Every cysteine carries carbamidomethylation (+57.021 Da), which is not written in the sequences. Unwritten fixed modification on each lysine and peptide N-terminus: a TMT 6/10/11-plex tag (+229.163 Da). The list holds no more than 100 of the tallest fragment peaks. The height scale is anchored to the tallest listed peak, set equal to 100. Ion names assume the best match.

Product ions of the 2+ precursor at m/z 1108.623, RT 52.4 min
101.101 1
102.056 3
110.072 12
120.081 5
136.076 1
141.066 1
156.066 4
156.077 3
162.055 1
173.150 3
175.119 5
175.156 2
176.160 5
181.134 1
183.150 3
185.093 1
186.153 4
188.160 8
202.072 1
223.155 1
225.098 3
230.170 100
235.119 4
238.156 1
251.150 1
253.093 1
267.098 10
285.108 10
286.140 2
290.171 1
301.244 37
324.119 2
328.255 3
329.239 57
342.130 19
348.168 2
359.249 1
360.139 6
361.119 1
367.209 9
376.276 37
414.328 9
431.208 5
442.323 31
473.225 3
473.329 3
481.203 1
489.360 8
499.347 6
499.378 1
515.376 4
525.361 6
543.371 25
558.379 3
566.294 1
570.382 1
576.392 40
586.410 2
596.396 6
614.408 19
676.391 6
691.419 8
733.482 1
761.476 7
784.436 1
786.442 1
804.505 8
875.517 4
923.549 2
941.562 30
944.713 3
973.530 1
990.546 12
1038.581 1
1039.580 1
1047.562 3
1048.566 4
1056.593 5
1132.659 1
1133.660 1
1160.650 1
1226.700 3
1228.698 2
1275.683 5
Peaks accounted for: 376.276 is y1; 489.360 is y2; 576.392 is y3; 691.419 is y4; 804.505 is y5; 941.562 is y6; 1056.593 is y7; 1226.700 is y9; 329.239 is b1; 442.323 is b2; 543.371 is b3; 614.408 is b4; 761.476 is b5; 875.517 is b6; 990.546 is b7; 1047.562 is b8; 1160.650 is b9; 1275.683 is b10; 359.249 is y1-17; 558.379 is y3-18; 923.549 is y6-18; 1038.581 is y7-18; 525.361 is b3-18; 596.396 is b4-18; 301.244 is a1; 414.328 is a2; 515.376 is a3; 586.410 is a4; 733.482 is a5; 1132.659 is a9; 223.155 is int HL-28; 225.098 is int N(+0.98)H-28; 251.150 is int HL; 253.093 is int N(+0.98)H; 286.140 is int DGL; 481.203 is int N(+0.98)HLD; 110.072 is immonium H; 120.081 is immonium F; 230.170 is cleaved tag; 1039.580 is y7-18+i; 1048.566 is b8+i; 1133.660 is a9+i
Candidates, best first:
  VITAFNDGLN(+0.98)HLDSLK | 99%
Modified residues: deamidation on N10
Matched intensity: 77%
Bonds covered: 15 of 15
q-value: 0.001

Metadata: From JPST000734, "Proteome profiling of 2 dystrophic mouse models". Sample species: Mus musculus. Conditions of this sample: strain: C57BL/6 background; material: tibialis anterior muscle; health: mixed: healthy and Duchenne muscular dystrophy models; time: 80 weeks of age; multiplexed genotypes: wild type, mdx, mdx52 (3 mice each); fraction: IEF fraction 33. The protein sample was treated with trypsin for digestion. Acquisition: HCD on Q Exactive.